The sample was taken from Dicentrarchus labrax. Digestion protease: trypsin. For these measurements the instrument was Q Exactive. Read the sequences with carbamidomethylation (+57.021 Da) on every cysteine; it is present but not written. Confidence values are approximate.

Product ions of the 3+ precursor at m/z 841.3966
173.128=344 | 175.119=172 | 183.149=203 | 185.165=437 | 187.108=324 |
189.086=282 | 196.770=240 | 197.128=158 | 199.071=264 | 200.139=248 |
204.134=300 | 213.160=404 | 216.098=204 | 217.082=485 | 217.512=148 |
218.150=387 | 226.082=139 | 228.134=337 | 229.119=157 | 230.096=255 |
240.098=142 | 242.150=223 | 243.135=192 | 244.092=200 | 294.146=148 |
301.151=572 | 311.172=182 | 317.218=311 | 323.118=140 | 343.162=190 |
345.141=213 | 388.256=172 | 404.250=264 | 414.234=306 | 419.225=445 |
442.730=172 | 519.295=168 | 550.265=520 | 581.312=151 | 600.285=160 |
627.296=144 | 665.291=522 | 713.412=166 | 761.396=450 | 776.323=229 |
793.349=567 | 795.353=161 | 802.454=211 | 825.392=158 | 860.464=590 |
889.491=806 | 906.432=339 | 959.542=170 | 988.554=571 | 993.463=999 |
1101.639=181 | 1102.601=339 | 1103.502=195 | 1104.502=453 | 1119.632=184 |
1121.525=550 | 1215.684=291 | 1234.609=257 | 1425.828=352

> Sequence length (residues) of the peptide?
Residues: 22.

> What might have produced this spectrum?
SVNLDQWTSEQIQSIQDMGNTK
Confidence: 99%
Lower-ranked matches: n/a

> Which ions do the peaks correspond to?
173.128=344 none | 175.119=172 none | 183.149=203 none | 185.165=437 none | 187.108=324 b2 |
189.086=282 none | 196.770=240 none | 197.128=158 none | 199.071=264 none | 200.139=248 none |
204.134=300 none | 213.160=404 none | 216.098=204 none | 217.082=485 none | 217.512=148 none |
218.150=387 none | 226.082=139 none | 228.134=337 none | 229.119=157 none | 230.096=255 none |
240.098=142 none | 242.150=223 none | 243.135=192 none | 244.092=200 none | 294.146=148 none |
301.151=572 b3 | 311.172=182 none | 317.218=311 none | 323.118=140 none | 343.162=190 NLD internal |
345.141=213 SEQ internal | 388.256=172 none | 404.250=264 none | 414.234=306 b4 | 419.225=445 y4 |
442.730=172 none | 519.295=168 none | 550.265=520 y5 | 581.312=151 none | 600.285=160 none |
627.296=144 none | 665.291=522 y6 | 713.412=166 none | 761.396=450 none | 776.323=229 y7-NH3 |
793.349=567 y7 | 795.353=161 none | 802.454=211 none | 825.392=158 b7-H2O | 860.464=590 none |
889.491=806 none | 906.432=339 y8 | 959.542=170 none | 988.554=571 none | 993.463=999 y9 |
1101.639=181 none | 1102.601=339 none | 1103.502=195 none | 1104.502=453 y10-NH3 | 1119.632=184 none |
1121.525=550 y10 | 1215.684=291 none | 1234.609=257 y11 | 1425.828=352 none

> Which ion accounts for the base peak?
m/z 993.463 corresponds to y9, i.e. the last 9 residues (SIQDMGNTK), charge 1+.

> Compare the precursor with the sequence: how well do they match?
Using the theoretical m/z of 841.3991, one obtains an error of -3.0 ppm.

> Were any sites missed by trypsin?
None.

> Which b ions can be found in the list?
b2, b3 and b4.